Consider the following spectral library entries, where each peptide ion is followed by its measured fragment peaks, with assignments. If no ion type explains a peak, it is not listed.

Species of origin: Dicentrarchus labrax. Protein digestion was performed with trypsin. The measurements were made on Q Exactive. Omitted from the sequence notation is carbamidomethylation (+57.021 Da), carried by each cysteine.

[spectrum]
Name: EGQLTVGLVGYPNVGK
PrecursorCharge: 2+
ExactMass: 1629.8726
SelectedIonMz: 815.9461
m/e	abundance	Ion
129.102	447	y1-H2O+
130.086	174	y1-NH3+
136.076	634	imm. Y
147.113	288	y1+
169.061	127	b2-H2O+
204.135	178	y2+
297.120	231	b3-H2O+
311.171	224	internal PNV
315.129	393	b3+
514.298	1000	y5+
677.358	145	y6+
734.382	279	y7+
833.452	193	y8+
1003.557	577	y10+
1102.619	261	y11+
1203.678	163	y12+
How sure: confident

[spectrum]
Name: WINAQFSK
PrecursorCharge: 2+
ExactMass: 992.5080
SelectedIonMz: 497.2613
m/e	abundance	Ion
84.045	68	imm. Q-NH3
84.082	135	imm. K-NH3
86.097	1000	imm. L/I
87.056	38	imm. N
101.072	52	imm. Q
120.081	249	imm. F
129.103	160	y1-H2O+
130.087	64	y1-NH3+
147.113	126	y1+
159.092	317	imm. W
234.145	46	y2+
272.176	275	a2+
381.213	52	y3+
580.312	68	y5+
694.352	73	y6+
How sure: confident

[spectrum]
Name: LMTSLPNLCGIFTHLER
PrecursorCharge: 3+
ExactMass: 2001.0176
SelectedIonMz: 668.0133
m/e	abundance	Ion
175.119	508	y1+
217.137	830	a2+
245.131	305	b2+
304.162	170	y2+
554.302	267	y4+
655.348	313	y5+
728.869	360	y12++
729.370	514	y12++ isotope
802.420	1000	y6+
972.526	505	y8+
1132.554	677	y9+
1245.641	241	y10+
1246.636	265	y10+ isotope
1456.730	259	y12+
1457.726	360	y12+ isotope
How sure: confident

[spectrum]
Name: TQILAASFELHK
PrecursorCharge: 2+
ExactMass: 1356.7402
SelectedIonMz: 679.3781
m/e	abundance	Ion
101.071	60	imm. Q
102.055	78	imm. E
110.072	268	imm. H
120.081	118	imm. F
129.102	133	y1-H2O+
130.086	91	y1-NH3+
147.113	109	y1+
202.118	61	a2+
212.103	72	b2-H2O+
213.087	34	b2-NH3+
230.113	1000	b2+
251.150	60	internal LH
266.160	79	y2-H2O+
284.172	133	y2+
343.197	304	b3+
380.193	36	internal ELH
397.256	77	y3+
673.363	51	y5+
760.400	112	y6+
831.436	186	y7+
902.471	276	y8+
1015.549	188	y9+
1128.638	199	y10+
How sure: confident

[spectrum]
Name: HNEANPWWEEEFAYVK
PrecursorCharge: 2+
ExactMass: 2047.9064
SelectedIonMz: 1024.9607
m/e	abundance	Ion
147.113	367	y1+
159.092	91	imm. W
235.082	168	b2-NH3+
244.092	248	internal NE
246.181	322	y2+
252.109	1000	b2+
259.092	107	internal EE
315.128	141	internal NEA
363.141	309	b3-H2O+
381.151	312	b3+
388.133	114	internal EEE
409.245	187	y3+
452.189	313	b4+
477.197	91	internal EEFA
480.281	172	y4+
538.235	136	a5+
549.205	245	b5-NH3+
566.232	875	b5+
627.350	277	y5+
728.299	110	internal PWWEE
756.390	202	y6+
832.340	148	b7-NH3+
849.366	417	b7+
857.344	110	internal PWWEEE
885.436	123	y7+
1014.476	245	y8+
1035.443	267	b8+
1164.485	173	b9+
1200.556	263	y9+
1386.636	159	y10+
1422.572	257	b11+
1483.686	740	y11+
1569.633	141	b12+
1597.736	103	y12+
1598.728	114	y12+ isotope
1640.680	192	b13+
How sure: confident